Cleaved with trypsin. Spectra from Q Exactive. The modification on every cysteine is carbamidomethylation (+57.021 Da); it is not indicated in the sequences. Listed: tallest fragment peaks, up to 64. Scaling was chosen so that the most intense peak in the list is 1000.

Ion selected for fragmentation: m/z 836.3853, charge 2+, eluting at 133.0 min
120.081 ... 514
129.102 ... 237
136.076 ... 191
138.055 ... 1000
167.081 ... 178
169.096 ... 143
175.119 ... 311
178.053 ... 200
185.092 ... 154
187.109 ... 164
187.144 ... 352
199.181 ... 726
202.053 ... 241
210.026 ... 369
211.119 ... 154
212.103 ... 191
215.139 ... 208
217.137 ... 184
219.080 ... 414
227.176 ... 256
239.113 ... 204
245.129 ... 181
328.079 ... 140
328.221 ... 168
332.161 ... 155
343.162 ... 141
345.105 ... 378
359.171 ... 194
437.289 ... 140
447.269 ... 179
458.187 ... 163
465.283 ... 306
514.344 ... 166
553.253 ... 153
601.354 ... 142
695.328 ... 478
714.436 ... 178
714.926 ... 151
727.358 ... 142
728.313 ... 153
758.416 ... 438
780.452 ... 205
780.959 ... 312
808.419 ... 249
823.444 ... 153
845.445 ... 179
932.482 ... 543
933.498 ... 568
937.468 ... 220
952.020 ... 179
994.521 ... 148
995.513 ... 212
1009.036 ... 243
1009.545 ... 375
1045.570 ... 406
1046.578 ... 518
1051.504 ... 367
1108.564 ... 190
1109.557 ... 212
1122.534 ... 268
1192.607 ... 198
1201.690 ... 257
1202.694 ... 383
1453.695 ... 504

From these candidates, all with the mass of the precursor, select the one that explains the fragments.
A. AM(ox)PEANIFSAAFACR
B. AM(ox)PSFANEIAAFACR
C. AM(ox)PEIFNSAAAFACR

B, which is AM(ox)PSFANEIAAFACR.

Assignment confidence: 99%
Assigned peaks: 120.081 = F immonium | 175.119 = y1 | 219.080 = b2 | 332.161 = int PSF | 553.253 = y4 | 695.328 = y6 | 727.358 = y13(2+) | 808.419 = y7 | 937.468 = y8 | 1051.504 = y9 | 1122.534 = y10 | 1453.695 = y13